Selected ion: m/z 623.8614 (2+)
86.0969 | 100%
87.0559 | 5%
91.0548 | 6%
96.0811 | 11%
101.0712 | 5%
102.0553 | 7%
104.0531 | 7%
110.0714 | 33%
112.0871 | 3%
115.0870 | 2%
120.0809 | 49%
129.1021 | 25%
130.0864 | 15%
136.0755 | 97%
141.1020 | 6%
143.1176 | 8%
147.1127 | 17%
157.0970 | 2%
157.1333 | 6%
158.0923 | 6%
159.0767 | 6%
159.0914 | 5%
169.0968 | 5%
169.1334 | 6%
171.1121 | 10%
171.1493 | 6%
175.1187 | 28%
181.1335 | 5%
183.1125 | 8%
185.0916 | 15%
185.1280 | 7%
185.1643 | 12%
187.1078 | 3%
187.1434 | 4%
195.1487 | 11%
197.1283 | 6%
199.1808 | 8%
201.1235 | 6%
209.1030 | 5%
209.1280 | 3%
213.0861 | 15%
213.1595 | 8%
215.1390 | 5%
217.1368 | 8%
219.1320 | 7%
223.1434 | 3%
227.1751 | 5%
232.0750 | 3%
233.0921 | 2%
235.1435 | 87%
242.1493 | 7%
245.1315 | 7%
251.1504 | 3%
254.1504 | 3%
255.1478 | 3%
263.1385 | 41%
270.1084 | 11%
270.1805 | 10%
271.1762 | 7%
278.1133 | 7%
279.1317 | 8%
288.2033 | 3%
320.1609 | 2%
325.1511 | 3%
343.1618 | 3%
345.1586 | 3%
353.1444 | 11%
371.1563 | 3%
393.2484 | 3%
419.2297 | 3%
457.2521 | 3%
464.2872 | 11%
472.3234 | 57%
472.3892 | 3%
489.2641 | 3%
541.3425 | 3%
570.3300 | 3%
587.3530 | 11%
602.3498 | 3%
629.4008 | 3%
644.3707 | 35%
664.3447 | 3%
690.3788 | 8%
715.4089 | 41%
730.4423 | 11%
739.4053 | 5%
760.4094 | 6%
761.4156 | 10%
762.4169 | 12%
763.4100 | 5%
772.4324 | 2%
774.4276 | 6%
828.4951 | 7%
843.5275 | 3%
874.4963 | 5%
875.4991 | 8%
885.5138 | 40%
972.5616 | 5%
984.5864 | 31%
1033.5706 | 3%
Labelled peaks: 86.0969 is immonium L/I | 136.0755 is immonium Y | 235.1435 is a2 | 472.3234 is y4 | 715.4089 is y7 | 263.1385 is b2 | 885.5138 is y9 | 644.3707 is y6 | 984.5864 is y10 | 175.1187 is y1 | 129.1021 is int. VG-CO | 587.3530 is y5 | 270.1805 is int. VGL | 171.1121 is int. GL | 143.1176 is int. GL-CO | 199.1808 is int. IL-CO | 828.4951 is y8 | 271.1762 is y2-NH3 | 185.1280 is int. LA | 242.1493 is int. GLA | 245.1315 is b2-H2O | 157.1333 is int. LA-CO | 158.0923 is y1-NH3 | 227.1751 is int. IL | 112.0871 is immonium R-NH3 | 570.3300 is y5-NH3 | 419.2297 is b4 | 288.2033 is y2 | 157.0970 is int. VG
Peptide: YVVGLAGN(deam)AILR, secure, 99%
Elemental formula: C57H95N15O16
Theoretical neutral mass: 1245.7081 Da
Explained intensity: 58%
Backbone bonds with an ion: 9 of 11
From protein: Neutrophil gelatinase-associated lipocalin (LCN2, P80188)
Observed mass: 1245.708 Da
Residues whose order the peaks leave open: Y1-V2, A9-I10

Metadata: Material from Homo sapiens was analysed. Sample details: material: colon mucosa biopsy (sigmoid); clinical group: ulcerative colitis (non-inflamed tissue); method: nanoLC C18, Q Exactive Plus, positive DDA, label-free. Peptides were fragmented with HCD.